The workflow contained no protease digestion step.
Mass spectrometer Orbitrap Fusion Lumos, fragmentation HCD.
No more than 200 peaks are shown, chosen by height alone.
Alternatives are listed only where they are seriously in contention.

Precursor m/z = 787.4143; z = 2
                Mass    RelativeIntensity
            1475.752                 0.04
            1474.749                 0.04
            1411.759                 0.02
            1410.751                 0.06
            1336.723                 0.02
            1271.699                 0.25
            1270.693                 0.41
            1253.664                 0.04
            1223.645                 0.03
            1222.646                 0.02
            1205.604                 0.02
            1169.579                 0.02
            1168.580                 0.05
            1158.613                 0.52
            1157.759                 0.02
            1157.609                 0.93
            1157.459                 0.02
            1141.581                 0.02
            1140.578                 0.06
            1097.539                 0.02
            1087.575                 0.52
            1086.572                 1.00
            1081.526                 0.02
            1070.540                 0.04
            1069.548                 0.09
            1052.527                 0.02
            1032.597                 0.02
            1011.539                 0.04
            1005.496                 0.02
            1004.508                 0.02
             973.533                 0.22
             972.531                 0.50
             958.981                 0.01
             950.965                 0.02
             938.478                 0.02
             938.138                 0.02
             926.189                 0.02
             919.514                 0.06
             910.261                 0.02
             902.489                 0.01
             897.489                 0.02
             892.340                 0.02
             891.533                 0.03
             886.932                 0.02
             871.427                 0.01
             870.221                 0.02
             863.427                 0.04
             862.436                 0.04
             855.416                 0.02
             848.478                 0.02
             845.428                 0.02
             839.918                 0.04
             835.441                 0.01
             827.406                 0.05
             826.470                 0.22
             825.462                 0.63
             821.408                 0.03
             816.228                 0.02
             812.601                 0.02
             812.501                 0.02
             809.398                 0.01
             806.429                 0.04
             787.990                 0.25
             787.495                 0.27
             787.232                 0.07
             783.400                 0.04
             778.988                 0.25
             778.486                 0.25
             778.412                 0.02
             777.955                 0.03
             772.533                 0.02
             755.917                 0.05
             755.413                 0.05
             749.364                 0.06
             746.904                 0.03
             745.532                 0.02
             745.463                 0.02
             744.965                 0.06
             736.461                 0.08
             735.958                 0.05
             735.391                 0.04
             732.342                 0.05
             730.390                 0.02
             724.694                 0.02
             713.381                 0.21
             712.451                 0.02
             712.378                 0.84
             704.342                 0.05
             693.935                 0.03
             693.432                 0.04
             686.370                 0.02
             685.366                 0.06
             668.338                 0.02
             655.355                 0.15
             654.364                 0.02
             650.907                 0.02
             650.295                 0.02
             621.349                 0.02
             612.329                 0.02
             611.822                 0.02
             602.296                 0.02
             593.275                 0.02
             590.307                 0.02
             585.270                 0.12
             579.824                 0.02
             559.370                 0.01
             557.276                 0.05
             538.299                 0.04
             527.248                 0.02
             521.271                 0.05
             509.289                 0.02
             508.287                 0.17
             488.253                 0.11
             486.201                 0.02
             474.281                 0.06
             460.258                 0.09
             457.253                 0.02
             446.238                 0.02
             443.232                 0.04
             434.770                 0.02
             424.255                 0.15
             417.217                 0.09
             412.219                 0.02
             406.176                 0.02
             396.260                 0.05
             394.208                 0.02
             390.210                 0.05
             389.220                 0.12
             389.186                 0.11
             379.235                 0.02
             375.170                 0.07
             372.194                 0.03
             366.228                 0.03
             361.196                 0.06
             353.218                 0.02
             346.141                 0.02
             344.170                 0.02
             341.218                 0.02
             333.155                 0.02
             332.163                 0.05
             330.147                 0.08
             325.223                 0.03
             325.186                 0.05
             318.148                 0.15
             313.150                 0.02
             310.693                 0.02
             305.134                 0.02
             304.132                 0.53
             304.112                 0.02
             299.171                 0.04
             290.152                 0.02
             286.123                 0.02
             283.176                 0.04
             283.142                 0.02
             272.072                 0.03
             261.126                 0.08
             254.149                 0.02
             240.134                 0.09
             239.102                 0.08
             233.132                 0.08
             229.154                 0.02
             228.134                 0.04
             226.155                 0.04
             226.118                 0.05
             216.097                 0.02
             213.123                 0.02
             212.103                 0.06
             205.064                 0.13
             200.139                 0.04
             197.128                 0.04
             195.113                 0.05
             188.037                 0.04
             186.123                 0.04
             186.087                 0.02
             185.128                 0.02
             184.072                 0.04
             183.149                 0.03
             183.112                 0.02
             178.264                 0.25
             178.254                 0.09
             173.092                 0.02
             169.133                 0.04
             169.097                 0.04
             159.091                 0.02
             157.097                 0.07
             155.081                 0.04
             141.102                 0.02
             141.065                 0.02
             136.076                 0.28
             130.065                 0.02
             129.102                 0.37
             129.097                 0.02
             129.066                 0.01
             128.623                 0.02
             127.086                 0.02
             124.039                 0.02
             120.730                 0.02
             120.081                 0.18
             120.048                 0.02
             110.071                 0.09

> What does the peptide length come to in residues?
The peptide has 14 residues.

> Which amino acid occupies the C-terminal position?
G, glycine.

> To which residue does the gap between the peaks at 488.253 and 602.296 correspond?
gap=114.043; residue=asparagine (N); residue mass=114.043

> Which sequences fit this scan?
VGM[Oxidation]LANFLGFRIYG
How sure: 0.99

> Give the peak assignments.
imm(F): 120.081
a(2): 129.102
imm(Y): 136.076
b(2): 157.097
int. LA: 185.128
int. AN: 186.087
int. GM[Oxidation]: 205.064
int. M[Oxidation]L-28: 233.132
y(2): 239.102
b(3)-64: 240.134
int. M[Oxidation]L: 261.126
b(3)-18: 286.123
int. LAN: 299.171
b(3): 304.132
b(3) isotope: 305.134
int. GM[Oxidation]L: 318.148
int. M[Oxidation]LA: 332.163
int. ANF: 333.155
b(4)-64: 353.218
int. GFR: 361.196
int. GM[Oxidation]LA: 389.186
a(4): 389.220
b(4): 417.217
b(5)-64: 424.255
int. LANF: 446.238
a(5): 460.258
int. LGFR: 474.281
b(5): 488.253
y(4): 508.287
y(4) isotope: 509.289
b(6)-64: 538.299
b(6)-17: 585.270
b(6): 602.296
b(11)^2+: 611.822
b(11)^2+ isotope: 612.329
y(5): 655.355
b(7)-64: 685.366
b(7)-64 isotope: 686.370
y(6): 712.378
y(6) isotope: 713.381
b(7)-17: 732.342
b(7): 749.364
precursor-64^2+: 755.413
precursor-64^2+ isotope: 755.917
precursor-18^2+: 778.412
y(7): 825.462
y(7) isotope: 826.470
b(8)-17: 845.428
y(8): 972.531
y(8) isotope: 973.533
y(9)-17: 1069.548
y(9): 1086.572
y(9) isotope: 1087.575
y(10)-17: 1140.578
y(10)-17 isotope: 1141.581
y(10): 1157.609
y(10) isotope: 1158.613
b(11)-17: 1205.604
b(11): 1222.646
y(11)-17: 1253.664
y(11): 1270.693
y(11) isotope: 1271.699
y(13)-64: 1410.751
y(13)-64 isotope: 1411.759
y(13): 1474.749
y(13) isotope: 1475.752

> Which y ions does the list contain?
y2, y4, y5, y6, y7, y8, y9, y10, y11 and y13.

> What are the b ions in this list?
b2, b3, b4, b5, b6, b7 and b11.

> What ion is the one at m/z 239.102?
Ion: y(2). m/z: 239.102. Corresponds to the last 2 residues (YG), charge 1+.

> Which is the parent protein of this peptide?
Angiotensinogen (AGT, P01019), residues 97 to 110.